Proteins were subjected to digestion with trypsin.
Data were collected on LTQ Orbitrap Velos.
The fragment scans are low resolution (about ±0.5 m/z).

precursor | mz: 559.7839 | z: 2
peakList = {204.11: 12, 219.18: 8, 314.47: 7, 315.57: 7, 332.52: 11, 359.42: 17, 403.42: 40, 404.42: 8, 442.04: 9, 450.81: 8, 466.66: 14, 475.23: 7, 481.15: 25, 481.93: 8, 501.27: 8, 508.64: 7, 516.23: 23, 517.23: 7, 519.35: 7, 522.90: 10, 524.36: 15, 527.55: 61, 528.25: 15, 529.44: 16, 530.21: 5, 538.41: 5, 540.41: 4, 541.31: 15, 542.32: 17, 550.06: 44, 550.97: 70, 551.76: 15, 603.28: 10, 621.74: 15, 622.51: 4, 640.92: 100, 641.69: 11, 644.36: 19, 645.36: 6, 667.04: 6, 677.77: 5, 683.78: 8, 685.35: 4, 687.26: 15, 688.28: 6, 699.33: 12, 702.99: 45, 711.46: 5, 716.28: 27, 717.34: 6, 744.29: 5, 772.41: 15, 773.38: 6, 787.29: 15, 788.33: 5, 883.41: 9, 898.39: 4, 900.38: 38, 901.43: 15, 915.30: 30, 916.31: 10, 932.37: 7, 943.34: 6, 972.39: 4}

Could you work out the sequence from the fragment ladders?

Neutral mass 1117.553 Da (precursor m/z 559.7839, 2+).

y fragments, read from the C-terminus, starting with one water and one proton (19.018):
y2 204.11: +185.09 = a gap, perhaps A + N, or G + K/Q
y ion 516.23: +312.12 = a gap, perhaps C(+45.99) + Y, or R + R
y ion 644.36: +128.13 = K/Q
y ion 772.41: +128.05 = K/Q
y ion 900.38: +127.97 = K/Q
From: last y ion; to: whole peptide (MH+); difference: 218.18 = a gap, perhaps A + F, or A + M(+15.99), or M + S

b ions: N-terminus first, starting mass one proton (1.007):
b ion 475.23: +474.22 = unidentified residues
b ion 603.28: +128.05 = K/Q
b ion 716.28: +113.00 = L/I
b ion 787.29: +71.01 = A
b ion 915.30: +128.01 = K/Q
b ion 972.39: +57.09 = G
Between the last b ion and the whole peptide (MH+ - H2O): 128.16 = K/Q

Combined: [gap 218.18](K/Q)(K/Q)(K/Q)LA(K/Q)G(K/Q). These steps give only the mass of each gap. L = Leu or Ile.

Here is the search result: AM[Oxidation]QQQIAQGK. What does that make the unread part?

AM[Oxidation] accounts for the 218.18 gap (calc. 218.073).
Peptide mass: 1117.555 Da (calculated).

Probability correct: 99%
Identified fragments: y2 204.11, y8++ 450.81, b4 475.23, y5 516.23, y5 iso1 517.23, y9++ 524.36, p-H2O++ 550.97, b5 603.28, y6 644.36, y6 iso1 645.36, b6-NH3 699.33, b6 716.28, b6 iso1 717.34, y7 772.41, y7 iso1 773.38, b7 787.29, b7 iso1 788.33, y8-NH3 883.41, b8-NH3 898.39, y8 900.38, y8 iso1 901.43, b8 915.30, b8 iso1 916.31, b9 972.39